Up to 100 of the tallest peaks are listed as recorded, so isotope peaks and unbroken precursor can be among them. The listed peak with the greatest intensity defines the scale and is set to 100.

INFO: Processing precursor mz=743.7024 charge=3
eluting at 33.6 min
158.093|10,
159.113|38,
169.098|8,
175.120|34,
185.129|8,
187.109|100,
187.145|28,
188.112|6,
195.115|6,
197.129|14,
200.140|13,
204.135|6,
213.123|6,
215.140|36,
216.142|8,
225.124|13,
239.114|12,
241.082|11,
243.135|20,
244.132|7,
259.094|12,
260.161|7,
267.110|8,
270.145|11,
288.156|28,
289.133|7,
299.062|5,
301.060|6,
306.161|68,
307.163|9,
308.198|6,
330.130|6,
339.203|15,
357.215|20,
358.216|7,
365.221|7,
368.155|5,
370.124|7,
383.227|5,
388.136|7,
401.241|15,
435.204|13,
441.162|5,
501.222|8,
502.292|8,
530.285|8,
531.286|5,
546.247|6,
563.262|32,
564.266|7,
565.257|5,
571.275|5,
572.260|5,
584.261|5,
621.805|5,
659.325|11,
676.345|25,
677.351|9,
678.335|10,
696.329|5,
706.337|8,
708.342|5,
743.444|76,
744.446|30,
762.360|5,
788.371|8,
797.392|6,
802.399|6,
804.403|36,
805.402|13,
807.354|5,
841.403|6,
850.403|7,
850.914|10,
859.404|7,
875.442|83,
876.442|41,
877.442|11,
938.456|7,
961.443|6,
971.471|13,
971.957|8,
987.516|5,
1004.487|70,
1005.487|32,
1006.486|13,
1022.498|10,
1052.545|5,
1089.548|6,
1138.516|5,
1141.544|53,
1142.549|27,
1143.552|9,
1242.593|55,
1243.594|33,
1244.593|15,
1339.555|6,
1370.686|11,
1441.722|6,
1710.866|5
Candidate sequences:
1. K[+58.0055]TLEEEAKTHEAQIQEMR | likely, 75%
Explained peaks: 175.120 -> y1, 306.161 -> y2, 435.204 -> y3, 563.262 -> y4, 676.345 -> y5, 804.403 -> y6, 875.442 -> y7, 1004.487 -> y8, 1141.544 -> y9, 571.275 -> y9^2+, 1242.593 -> y10, 621.805 -> y10^2+, 1370.686 -> y11, 1441.722 -> y12, 850.403 -> y14^2+, 971.471 -> y16^2+, 288.156 -> b2, 401.241 -> b3, 530.285 -> b4, 659.325 -> b5, 788.371 -> b6, 859.404 -> b7, 158.093 -> y1-17, 289.133 -> y2-17, 270.145 -> b2-18, 383.227 -> b3-18, 841.403 -> b7-18, 159.113 -> a1, 260.161 -> a2, 502.292 -> a4, 187.145 -> int TL-28, 197.129 -> int TL-18, 200.140 -> int AK, 215.140 -> int TL, 225.124 -> int LE-18, 239.114 -> int TH, 241.082 -> int EE-18, 243.135 -> int LE, 259.094 -> int EE, 267.110 -> int HE, 330.130 -> int EEA, 368.155 -> int THE, 370.124 -> int EEE-18, 388.136 -> int EEE, 501.222 -> int LEEE, 216.142 -> int TL isotope, 307.163 -> y2 isotope, 531.286 -> b4 isotope, 564.266 -> y4 isotope, 677.351 -> y5 isotope, 805.402 -> y6 isotope, 876.442 -> y7 isotope, 877.442 -> y7 2nd isotope, 1005.487 -> y8 isotope, 1006.486 -> y8 2nd isotope, 1142.549 -> y9 isotope, 1143.552 -> y9 2nd isotope, 1243.594 -> y10 isotope, 1244.593 -> y10 2nd isotope

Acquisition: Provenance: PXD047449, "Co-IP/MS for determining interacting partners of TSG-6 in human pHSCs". Sampled organism(s): Homo sapiens. Sample details: material: primary hepatic stellate cells; treatment: vehicle (PBS); time: 2 h; extract: anti-His tag co-immunoprecipitation. Proteolytic enzyme: trypsin. Spectra were recorded on Orbitrap Fusion using HCD fragmentation.